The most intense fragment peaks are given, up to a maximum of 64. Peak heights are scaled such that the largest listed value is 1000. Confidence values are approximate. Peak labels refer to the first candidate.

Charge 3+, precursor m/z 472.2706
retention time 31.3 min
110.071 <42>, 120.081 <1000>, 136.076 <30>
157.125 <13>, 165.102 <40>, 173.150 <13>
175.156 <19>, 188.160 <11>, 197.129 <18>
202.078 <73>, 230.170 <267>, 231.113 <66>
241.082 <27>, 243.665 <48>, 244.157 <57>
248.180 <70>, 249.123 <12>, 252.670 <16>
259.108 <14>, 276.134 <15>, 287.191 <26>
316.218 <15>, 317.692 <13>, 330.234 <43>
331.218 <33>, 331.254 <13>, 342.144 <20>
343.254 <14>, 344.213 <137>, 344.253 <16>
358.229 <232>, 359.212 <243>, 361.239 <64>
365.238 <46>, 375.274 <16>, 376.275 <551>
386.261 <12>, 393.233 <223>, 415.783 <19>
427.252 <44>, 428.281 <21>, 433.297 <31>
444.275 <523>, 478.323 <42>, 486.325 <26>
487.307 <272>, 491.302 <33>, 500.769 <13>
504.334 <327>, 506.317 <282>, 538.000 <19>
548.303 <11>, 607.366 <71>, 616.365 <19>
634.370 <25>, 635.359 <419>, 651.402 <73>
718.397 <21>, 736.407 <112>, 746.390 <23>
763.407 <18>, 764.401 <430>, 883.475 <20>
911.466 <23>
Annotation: 120.081 = imm. F | 136.076 = imm. Y | 230.170 = tag ion | 244.157 = y2-17^2 | 252.670 = y2^2 | 276.134 = internal FQ | 317.692 = y3-17^2 | 365.238 = a1 | 376.275 = y1 | 393.233 = b1 | 478.323 = a2 | 486.325 = y2-18 | 487.307 = y2-17 | 504.334 = y2 | 506.317 = b2 | 607.366 = a3 | 634.370 = y3-17 | 635.359 = b3 | 651.402 = y3 | 736.407 = a4 | 746.390 = b4-18 | 764.401 = b4 | 883.475 = a5 | 911.466 = b5
Peptide call: [+229.1629]-YLEEFQK[+229.1629] (prob. 95%)
Theoretical neutral mass: 1413.7910 Da; Explained intensity: 67%; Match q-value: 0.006; Neutral mass: 1413.790 Da; Residues the ladder does not order: none

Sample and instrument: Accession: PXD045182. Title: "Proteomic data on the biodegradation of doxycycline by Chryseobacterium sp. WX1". Biological source: Chryseobacterium sp. P567. Cells lysed in 8 M urea/1% SDS with sonication, BCA quantified, reduced, alkylated, digested; peptides TMT-labelled, pooled, fractionated by high-pH C18 UPLC; fractions analysed on Orbitrap Exploris 480. Sample details: strain: WX1; material: cells; time: 24 h; medium: doxycycline degradation medium. Digestion was done with trypsin. Recorded with HCD fragmentation (instrument: Orbitrap Exploris 480).